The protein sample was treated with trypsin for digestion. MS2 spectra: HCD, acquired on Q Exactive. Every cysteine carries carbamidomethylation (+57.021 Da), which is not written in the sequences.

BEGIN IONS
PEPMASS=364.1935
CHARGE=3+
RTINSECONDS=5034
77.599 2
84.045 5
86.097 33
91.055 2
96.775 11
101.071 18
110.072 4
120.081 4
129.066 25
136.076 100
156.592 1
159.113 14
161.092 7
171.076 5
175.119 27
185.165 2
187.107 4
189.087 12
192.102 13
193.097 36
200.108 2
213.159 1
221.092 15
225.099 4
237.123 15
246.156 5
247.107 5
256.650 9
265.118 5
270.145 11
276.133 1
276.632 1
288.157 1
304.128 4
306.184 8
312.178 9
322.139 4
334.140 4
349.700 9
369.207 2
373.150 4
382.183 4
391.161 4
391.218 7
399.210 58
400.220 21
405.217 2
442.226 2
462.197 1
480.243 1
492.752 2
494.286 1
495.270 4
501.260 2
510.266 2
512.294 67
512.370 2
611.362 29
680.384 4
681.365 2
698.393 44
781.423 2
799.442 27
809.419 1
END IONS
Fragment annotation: L/I immonium = 86.097, a2 = 101.071, H immonium = 110.072, b2 = 129.066, Y immonium = 136.076, y2^2+ = 156.592, SV-CO internal = 159.113, TS-CO internal = 161.092, TS-H2O internal = 171.076, y1 = 175.119, VI-CO internal = 185.165, SV internal = 187.107, TS internal = 189.087, GY-CO internal = 193.097, y3^2+ = 200.108, VI internal = 213.159, GY internal = 221.092, SH internal = 225.099, YT-CO internal = 237.123, YT-H2O internal = 247.107, y4^2+ = 256.650, YT internal = 265.118, TSV-H2O internal = 270.145, TSV internal = 288.157, GYT-H2O internal = 304.128, y5^2+ = 306.184, y2 = 312.178, GYT internal = 322.139, y6^2+ = 349.700, y3-NH3 = 382.183, y7-H2O^2+ = 391.218, y3 = 399.210, y7^2+ = 400.220, b5-H2O = 462.197, y4-H2O = 494.286, y4-NH3 = 495.270, y9-H2O^2+ = 501.260, y9^2+ = 510.266, y4 = 512.294, y5 = 611.362, y6-H2O = 680.384, y6-NH3 = 681.365, y6 = 698.393, y7 = 799.442
Best hit: AGYTSVISHR
Assignment confidence: 99%
Formula: C47H75N15O15; Monoisotopic mass: 1089.5567 Da; Explained intensity: 91%; Bond coverage: 9 of 9; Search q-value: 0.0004; Order taken from the database: none